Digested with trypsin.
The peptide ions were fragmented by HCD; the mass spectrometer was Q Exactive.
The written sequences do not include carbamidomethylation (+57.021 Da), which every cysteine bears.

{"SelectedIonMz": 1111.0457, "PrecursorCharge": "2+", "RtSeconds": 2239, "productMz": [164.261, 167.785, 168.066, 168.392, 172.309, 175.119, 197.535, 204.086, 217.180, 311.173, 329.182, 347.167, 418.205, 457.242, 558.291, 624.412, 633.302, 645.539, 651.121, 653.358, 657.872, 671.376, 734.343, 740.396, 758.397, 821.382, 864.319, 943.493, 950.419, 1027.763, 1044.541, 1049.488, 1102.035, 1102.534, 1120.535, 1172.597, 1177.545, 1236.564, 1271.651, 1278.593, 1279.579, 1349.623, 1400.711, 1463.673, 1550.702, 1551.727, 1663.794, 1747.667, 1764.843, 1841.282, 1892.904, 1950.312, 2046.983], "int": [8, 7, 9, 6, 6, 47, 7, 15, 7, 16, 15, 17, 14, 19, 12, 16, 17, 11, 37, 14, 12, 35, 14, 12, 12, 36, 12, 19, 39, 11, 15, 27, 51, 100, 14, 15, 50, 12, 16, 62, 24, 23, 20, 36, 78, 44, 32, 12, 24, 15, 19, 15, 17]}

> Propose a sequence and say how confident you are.
- KAEGATLSNATGAVESTSQAGDR, secure

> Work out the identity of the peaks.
{"1102.534": "precursor-NH3 2+", "1550.702": "y16", "1278.593": "y13", "1102.035": "precursor-H2O 2+", "1177.545": "y12", "175.119": "y1", "950.419": "y9", "821.382": "y8", "1463.673": "y15", "671.376": "b7", "1663.794": "y17", "1049.488": "y10", "1764.843": "y18", "1349.623": "y14", "1400.711": "b15", "1892.904": "y20", "943.493": "b10", "457.242": "b5", "347.167": "y3", "633.302": "y6", "2046.983": "b22", "311.173": "b3-H2O", "1271.651": "b14", "1044.541": "b11", "329.182": "b3", "1172.597": "b13", "418.205": "y4", "653.358": "b7-H2O", "1120.535": "y11", "734.343": "y7", "558.291": "b6", "758.397": "b8", "740.396": "b8-H2O"}

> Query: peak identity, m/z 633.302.
The ion observed at m/z 633.302 is y6. It represents the last 6 residues (SQAGDR), charge 1+.